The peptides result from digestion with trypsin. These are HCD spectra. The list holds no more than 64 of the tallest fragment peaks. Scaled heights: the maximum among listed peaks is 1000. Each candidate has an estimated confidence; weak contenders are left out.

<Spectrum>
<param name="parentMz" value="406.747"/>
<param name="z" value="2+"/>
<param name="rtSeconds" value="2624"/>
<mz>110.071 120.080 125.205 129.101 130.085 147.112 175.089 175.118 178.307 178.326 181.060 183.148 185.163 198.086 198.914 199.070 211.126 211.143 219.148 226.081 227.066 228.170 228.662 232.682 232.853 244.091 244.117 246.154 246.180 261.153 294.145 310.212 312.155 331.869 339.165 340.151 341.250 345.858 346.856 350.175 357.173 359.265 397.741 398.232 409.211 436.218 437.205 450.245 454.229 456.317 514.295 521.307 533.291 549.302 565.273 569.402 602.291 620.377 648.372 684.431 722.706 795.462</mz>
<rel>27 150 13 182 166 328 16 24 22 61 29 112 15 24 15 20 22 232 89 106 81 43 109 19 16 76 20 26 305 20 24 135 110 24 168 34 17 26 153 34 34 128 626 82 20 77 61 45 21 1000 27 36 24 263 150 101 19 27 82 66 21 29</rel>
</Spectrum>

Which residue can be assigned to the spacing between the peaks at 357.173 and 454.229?
Gap of 97.056 observed, consistent with residue mass 97.053 for proline (P).

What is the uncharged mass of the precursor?
The expression (m/z − 1.00728) × 2 evaluates to 811.479 Da.

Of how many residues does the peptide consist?
It contains 7 residues.

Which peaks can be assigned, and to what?
147.11	y1 +K
246.18	y2 +V
359.27	y3 +L
456.32	y4 +P
228.66	y4^2
569.40	y5 +I
684.43	y6 +D
244.09	b2 +QD
357.17	b3 +I
454.23	b4 +P
129.10	y1-H2O
130.09	y1-NH3
228.17	y2-H2O
226.08	b2-H2O
227.07	b2-NH3
339.17	b3-H2O
340.15	b3-NH3
436.22	b4-H2O
437.21	b4-NH3
549.30	b5-H2O
648.37	b6-H2O
397.74	precursor-H2O^2
398.23	precursor-NH3^2
183.15	int. IP-CO
211.14	int. IP
310.21	int. PLV

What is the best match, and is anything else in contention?
1. QDIPLVK - 99%

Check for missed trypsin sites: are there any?
None were missed.

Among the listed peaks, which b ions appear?
b2, b3 and b4.

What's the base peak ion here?
The ion at m/z 456.317 is y4, corresponding to the last 4 residues (PLVK), charge 1+.